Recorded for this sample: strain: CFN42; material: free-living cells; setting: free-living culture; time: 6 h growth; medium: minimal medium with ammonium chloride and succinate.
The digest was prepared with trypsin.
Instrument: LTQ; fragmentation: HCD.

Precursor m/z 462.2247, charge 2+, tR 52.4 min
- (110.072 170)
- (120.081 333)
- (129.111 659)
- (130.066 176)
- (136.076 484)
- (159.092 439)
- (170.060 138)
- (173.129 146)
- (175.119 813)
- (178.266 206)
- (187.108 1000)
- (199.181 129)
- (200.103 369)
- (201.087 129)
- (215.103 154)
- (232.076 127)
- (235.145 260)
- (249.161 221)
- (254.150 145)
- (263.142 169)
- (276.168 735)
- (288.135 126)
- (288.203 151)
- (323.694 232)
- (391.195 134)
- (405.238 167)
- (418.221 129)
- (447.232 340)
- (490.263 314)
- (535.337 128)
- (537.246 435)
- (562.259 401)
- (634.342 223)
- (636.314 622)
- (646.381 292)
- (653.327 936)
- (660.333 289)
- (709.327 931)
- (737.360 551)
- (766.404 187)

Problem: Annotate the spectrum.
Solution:
- 175.119: y1 +R
- 276.168: y2 +T
- 537.246: y4 +TC[Carbamidomethyl]
- 636.314: y5 +V
- 737.360: y6 +T
- 288.135: b2 +WT
- 159.092: imm W

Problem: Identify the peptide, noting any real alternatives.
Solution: WTVTC[Carbamidomethyl]TR
P(correct): 98%

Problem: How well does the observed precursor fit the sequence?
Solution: Referenced to the computed m/z of 462.2238, the error is +1.9 ppm.

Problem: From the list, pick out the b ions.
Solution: b2.